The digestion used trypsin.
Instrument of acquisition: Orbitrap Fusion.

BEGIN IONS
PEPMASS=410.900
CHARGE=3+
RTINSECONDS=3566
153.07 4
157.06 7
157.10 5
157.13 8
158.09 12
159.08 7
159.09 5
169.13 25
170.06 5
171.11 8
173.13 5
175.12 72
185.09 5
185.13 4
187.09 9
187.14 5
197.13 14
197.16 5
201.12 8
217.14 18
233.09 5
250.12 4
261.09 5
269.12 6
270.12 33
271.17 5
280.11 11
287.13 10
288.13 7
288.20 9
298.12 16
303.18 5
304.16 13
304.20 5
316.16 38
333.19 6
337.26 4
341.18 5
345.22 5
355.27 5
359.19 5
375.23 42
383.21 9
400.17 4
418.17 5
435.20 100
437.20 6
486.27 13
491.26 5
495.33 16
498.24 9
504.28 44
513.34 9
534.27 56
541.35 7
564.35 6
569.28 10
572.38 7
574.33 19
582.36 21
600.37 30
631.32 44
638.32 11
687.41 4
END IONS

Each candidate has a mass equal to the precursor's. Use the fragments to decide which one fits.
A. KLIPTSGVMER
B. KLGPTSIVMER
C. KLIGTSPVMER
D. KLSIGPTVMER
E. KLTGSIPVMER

Select C (KLIGTSPVMER).

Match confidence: 0.99
Interpreted peaks: y1 +R = 175.12, y2 +E = 304.16, y3 +M = 435.20, y4 +V = 534.27, y5 +P = 631.32, y5++ = 316.16, b3 +KLI = 355.27, b5 +GT = 513.34, b6 +S = 600.37, y1-NH3 = 158.09, y2-NH3 = 287.13, b3-H2O = 337.26, b3-H2O++ = 169.13, b5-H2O = 495.33, b6-H2O = 582.36, a6 = 572.38, internal SP-CO = 157.10, internal GT = 159.08, internal IG = 171.11, internal SP = 185.09, internal PV = 197.13, internal ME-CO = 233.09, internal ME = 261.09, internal IGTS = 359.19